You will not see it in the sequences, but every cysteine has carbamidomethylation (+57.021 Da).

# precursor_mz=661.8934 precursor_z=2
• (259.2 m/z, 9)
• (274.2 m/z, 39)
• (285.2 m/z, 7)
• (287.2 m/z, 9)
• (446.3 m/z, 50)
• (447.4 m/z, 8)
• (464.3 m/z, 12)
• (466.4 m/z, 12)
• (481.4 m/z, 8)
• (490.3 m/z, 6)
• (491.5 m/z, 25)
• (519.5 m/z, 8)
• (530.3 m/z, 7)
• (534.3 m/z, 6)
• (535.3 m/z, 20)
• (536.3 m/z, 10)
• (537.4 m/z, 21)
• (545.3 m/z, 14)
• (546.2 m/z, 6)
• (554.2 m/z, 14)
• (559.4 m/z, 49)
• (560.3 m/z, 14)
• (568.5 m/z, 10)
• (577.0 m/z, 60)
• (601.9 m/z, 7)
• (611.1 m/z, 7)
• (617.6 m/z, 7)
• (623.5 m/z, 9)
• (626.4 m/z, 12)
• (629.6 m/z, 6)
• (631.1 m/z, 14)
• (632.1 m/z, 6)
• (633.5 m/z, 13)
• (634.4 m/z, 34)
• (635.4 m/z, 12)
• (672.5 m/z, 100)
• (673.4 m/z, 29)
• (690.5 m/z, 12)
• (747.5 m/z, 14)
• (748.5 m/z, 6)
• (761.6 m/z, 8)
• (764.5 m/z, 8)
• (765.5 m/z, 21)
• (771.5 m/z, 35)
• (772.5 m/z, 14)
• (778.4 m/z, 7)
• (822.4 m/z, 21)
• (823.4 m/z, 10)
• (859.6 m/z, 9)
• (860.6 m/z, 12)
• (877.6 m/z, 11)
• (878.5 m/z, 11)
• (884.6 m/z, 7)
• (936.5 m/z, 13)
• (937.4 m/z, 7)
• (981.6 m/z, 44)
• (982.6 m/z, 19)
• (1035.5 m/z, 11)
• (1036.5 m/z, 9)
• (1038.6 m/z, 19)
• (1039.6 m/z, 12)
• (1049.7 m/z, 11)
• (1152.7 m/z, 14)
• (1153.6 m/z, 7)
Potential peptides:
  AVNGPLVILGDVR - confident, 99%
Modifications: none
Protein match: Vacuolar ATP synthase subunit B (TCDM_06394, V5BGR0)
Residues: 42-54
Precursor neutral mass: 1321.772 Da
Order not fixed by the main ion series: G10-D11, V12-R13
Matched peaks: 274.2 (y2), 446.3 (y4), 559.4 (y5), 672.5 (y6), 771.5 (y7), 884.6 (y8), 981.6 (y9), 491.5 (y9²⁺), 1038.6 (y10), 1152.7 (y11), 577.0 (y11²⁺), 626.4 (y12²⁺), 285.2 (b3), 764.5 (b8), 877.6 (b9), 1049.7 (b11), 534.3 (b6-H2O), 535.3 (b6-NH3), 747.5 (b8-NH3), 859.6 (b9-H2O), 860.6 (b9-NH3), 447.4 (y4 M+1), 560.3 (y5 M+1), 673.4 (y6 M+1), 748.5 (b8-NH3 M+1), 772.5 (y7 M+1), 982.6 (y9 M+1), 1039.6 (y10 M+1), 1153.6 (y11 M+1)

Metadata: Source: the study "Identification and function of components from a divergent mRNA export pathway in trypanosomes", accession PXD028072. Species sampled: Trypanosoma cruzi Dm28c. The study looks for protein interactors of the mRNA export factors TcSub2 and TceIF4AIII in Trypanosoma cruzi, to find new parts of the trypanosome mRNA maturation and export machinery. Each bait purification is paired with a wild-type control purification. The sample: strain: Dm28c; genotype: wild type. Proteolysis: trypsin. Note that the instrument was LTQ Orbitrap XL ETD. MS2 resolution: low (0.5 m/z tolerance).